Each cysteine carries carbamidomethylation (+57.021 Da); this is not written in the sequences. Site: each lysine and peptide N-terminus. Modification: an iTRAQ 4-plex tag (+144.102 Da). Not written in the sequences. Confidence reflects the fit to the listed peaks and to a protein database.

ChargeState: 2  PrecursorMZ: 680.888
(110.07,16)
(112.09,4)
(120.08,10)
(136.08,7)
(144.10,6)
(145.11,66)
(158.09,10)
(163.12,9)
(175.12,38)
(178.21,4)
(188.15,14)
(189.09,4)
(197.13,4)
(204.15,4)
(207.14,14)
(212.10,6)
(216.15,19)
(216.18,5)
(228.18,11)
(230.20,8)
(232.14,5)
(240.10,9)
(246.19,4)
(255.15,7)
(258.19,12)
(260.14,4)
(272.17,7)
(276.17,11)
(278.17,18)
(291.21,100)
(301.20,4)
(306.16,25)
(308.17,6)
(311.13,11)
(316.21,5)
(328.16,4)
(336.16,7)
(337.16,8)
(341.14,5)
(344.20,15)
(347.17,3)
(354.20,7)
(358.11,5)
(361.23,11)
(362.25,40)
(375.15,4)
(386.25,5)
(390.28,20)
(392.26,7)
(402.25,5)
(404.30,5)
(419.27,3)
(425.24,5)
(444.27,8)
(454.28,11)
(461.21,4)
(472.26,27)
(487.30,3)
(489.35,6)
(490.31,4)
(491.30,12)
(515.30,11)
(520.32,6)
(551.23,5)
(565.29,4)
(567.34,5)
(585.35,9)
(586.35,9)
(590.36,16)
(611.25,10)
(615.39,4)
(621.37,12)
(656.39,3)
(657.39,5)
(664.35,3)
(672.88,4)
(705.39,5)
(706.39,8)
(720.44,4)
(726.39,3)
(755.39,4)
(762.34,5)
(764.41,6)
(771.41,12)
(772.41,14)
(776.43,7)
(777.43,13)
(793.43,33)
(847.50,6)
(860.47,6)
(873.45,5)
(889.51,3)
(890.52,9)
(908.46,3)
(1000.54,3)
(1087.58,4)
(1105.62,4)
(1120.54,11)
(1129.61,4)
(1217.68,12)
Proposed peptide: AQQLADVEAK, probability 0.99
Modified residues: only the fixed ones
Calculated mass: 1359.7602 Da
Bond coverage: 9 of 9
From protein: Major vault protein (Mvp, Q9EQK5)
Location: 784-793
Taxon: Mus musculus
Residues whose order the peaks leave open: none
Ion assignments: {"cleaved tag": 145.11, "a1": 188.15, "b1": 216.15, "y1": 291.21, "a2": 316.21, "b2": 344.20, "y2": 362.25, "a3": 444.27, "b3": 472.26, "y3": 491.30, "b4-H2O": 567.34, "b4": 585.35, "y4": 590.36, "b5": 656.39, "y5": 705.39, "b6": 771.41, "y6": 776.43, "y7": 889.51, "y8-NH3": 1000.54}

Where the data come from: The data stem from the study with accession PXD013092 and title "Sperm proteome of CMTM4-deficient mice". The analysed material came from Mus musculus. Sample conditions: material: sperm; itraq mix: Cmtm4 knockout and wild type. The protein sample was treated with trypsin for digestion. The measurements were made on Q Exactive.